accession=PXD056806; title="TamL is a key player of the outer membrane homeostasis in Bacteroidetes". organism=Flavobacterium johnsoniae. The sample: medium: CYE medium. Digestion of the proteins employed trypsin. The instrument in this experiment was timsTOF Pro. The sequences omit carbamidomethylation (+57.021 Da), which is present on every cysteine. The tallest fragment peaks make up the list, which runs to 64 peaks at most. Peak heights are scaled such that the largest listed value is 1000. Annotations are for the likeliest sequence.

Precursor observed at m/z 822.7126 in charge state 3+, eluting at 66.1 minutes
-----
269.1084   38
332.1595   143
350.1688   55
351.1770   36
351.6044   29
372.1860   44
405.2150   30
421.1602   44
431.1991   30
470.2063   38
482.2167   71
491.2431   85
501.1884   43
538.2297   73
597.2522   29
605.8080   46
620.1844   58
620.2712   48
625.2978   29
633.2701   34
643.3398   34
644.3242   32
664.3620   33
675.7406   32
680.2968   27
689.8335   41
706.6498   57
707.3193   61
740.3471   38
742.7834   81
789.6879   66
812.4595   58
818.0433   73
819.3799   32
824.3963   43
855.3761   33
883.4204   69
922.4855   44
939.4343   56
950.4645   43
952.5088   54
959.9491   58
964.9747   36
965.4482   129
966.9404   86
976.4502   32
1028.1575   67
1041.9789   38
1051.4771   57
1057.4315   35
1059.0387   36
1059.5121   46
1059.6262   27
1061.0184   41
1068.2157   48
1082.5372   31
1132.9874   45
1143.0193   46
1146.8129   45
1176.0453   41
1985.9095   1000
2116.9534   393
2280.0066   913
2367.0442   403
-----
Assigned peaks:
* 491.2431 = y4
* 952.5088 = y8
* 605.8080 = y10(2+) +EE
* 819.3799 = y13(2+) +TYY
* 883.4204 = y14(2+) +Q
* 1985.9095 = y16 +GY
* 2116.9534 = y17 +M
* 2280.0066 = y18 +Y
* 2367.0442 = y19 +S
* 789.6879 = y19(3+)
* 350.1688 = b3 +VSY
* 538.2297 = b5 +MG
* 372.1860 = y3-H2O
* 643.3398 = y6-H2O
* 644.3242 = y6-NH3
* 332.1595 = b3-H2O
ID: VSYMGYQTYYEEYKGLTENK (near certain)
Elemental formula: C112H160N24O37S
Calculated mass: 2465.1097 Da
Matched intensity: 61%
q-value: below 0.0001
Protein: Outer membrane receptor proteins, mostly Fe transport (SAMN05444388_113112, A0A1M5UEQ7)
Protein positions: 81-100
Organism: Flavobacterium johnsoniae
Order not fixed by the main ion series: T8-Y10, Y13-L16, T17-K20